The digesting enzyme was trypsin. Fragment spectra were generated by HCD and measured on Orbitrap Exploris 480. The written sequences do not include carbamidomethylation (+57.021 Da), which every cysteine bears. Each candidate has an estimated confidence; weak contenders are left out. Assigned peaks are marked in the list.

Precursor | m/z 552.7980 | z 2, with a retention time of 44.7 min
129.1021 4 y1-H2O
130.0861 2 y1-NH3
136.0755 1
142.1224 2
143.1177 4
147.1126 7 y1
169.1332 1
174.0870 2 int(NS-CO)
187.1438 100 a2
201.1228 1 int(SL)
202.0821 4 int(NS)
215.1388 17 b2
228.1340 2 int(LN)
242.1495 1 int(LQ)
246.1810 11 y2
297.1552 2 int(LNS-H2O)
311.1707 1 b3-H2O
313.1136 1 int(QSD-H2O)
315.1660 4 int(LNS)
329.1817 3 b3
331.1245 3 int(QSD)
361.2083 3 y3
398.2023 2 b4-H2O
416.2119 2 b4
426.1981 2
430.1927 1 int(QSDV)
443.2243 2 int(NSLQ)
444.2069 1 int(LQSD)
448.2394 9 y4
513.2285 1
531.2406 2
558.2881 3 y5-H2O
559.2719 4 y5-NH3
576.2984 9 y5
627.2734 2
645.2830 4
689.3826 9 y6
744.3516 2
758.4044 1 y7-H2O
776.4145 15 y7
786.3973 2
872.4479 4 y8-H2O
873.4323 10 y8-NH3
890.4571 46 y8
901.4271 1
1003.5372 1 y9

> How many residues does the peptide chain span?
Length: 10 residues.

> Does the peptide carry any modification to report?
No modifications to list.

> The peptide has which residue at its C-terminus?
Lysine [K].

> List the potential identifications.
{"TLNSLQSDVK": "almost certain"}

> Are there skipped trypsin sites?
None.

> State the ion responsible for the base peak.
That's a2 at m/z 187.1438, in other words the first 2 residues (TL), charge 1+, minus CO.

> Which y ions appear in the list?
y1, y2, y3, y4, y5, y6, y7, y8 and y9.